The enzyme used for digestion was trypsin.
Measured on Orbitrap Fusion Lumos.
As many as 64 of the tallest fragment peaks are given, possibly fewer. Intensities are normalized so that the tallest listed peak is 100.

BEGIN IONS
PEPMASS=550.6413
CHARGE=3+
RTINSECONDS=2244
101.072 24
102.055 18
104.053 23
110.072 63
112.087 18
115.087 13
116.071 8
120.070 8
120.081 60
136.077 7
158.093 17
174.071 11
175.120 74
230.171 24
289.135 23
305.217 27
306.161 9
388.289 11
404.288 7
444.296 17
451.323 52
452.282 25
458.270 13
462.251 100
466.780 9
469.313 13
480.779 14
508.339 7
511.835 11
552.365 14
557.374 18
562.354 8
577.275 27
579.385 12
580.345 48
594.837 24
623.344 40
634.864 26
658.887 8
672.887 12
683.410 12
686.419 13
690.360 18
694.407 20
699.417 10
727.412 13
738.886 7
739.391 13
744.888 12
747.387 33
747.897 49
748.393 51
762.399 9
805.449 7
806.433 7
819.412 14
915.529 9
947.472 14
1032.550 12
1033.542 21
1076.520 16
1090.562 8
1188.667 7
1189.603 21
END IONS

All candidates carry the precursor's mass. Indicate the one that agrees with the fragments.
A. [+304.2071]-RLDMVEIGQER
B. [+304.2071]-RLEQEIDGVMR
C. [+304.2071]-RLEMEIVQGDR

[+304.2071]-RLEQEIDGVMR, labeled B. Series b and y, matched ions: 3 for A, 14 for B and 4 for C.

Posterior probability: 0.99
Explained peaks: {"462.251": "y4", "175.120": "y1", "623.344": "b8^2", "305.217": "cleaved tag", "577.275": "y5", "594.837": "b7^2", "101.072": "immonium Q", "289.135": "y2-NH3", "104.053": "immonium M", "1189.603": "y10", "557.374": "b2-NH3", "102.055": "immonium E", "112.087": "immonium R-NH3", "690.360": "y6", "158.093": "y1-NH3", "1076.520": "y9", "947.472": "y8", "480.779": "b5^2", "819.412": "y7", "686.419": "b3-NH3", "672.887": "b9^2", "306.161": "y2", "1188.667": "b7"}